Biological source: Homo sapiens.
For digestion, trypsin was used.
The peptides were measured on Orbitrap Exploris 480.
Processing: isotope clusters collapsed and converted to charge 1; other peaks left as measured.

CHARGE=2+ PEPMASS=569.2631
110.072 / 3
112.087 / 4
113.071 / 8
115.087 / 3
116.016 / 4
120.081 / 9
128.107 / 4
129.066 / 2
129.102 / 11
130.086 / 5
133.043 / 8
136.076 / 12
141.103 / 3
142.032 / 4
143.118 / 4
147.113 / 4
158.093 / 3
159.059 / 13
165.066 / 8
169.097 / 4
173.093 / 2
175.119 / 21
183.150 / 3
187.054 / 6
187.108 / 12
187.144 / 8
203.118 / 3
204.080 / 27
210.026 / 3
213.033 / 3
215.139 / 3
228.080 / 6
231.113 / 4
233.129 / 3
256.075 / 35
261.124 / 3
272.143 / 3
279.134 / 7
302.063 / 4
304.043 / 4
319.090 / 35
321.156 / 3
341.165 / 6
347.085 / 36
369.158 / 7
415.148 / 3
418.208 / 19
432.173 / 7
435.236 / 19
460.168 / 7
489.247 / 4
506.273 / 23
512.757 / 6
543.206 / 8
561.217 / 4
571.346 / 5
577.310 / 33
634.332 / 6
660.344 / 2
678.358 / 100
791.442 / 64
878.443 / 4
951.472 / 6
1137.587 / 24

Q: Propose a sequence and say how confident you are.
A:
#1 (+26.02)-C(+57.02)C(+57.02)ITAAPYR (probable)

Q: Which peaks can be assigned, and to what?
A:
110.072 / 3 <?>
112.087 / 4 <imm R-NH3>
113.071 / 8 <?>
115.087 / 3 <?>
116.016 / 4 <?>
120.081 / 9 <?>
128.107 / 4 <?>
129.066 / 2 <?>
129.102 / 11 <?>
130.086 / 5 <?>
133.043 / 8 <imm C(cam)>
136.076 / 12 <imm Y>
141.103 / 3 <internal AP-CO>
142.032 / 4 <?>
143.118 / 4 <?>
147.113 / 4 <?>
158.093 / 3 <y1-NH3>
159.059 / 13 <a1>
165.066 / 8 <?>
169.097 / 4 <internal AP>
173.093 / 2 <internal TA>
175.119 / 21 <y1>
183.150 / 3 <?>
187.054 / 6 <b1>
187.108 / 12 <?>
187.144 / 8 <internal IT-CO>
203.118 / 3 <?>
204.080 / 27 <?>
210.026 / 3 <?>
213.033 / 3 <?>
215.139 / 3 <internal IT>
228.080 / 6 <?>
231.113 / 4 <?>
233.129 / 3 <internal PY-CO>
256.075 / 35 <?>
261.124 / 3 <internal PY>
272.143 / 3 <?>
279.134 / 7 <?>
302.063 / 4 <?>
304.043 / 4 <?>
319.090 / 35 <a2>
321.156 / 3 <y2-NH3>
341.165 / 6 <?>
347.085 / 36 <b2>
369.158 / 7 <?>
415.148 / 3 <?>
418.208 / 19 <y3-NH3>
432.173 / 7 <a3>
435.236 / 19 <y3>
460.168 / 7 <b3>
489.247 / 4 <y4-NH3>
506.273 / 23 <y4>
512.757 / 6 <?>
543.206 / 8 <b4-H2O>
561.217 / 4 <b4>
571.346 / 5 <?>
577.310 / 33 <y5>
634.332 / 6 <?>
660.344 / 2 <y6-H2O>
678.358 / 100 <y6>
791.442 / 64 <y7>
878.443 / 4 <?>
951.472 / 6 <y8>
1137.587 / 24 <?>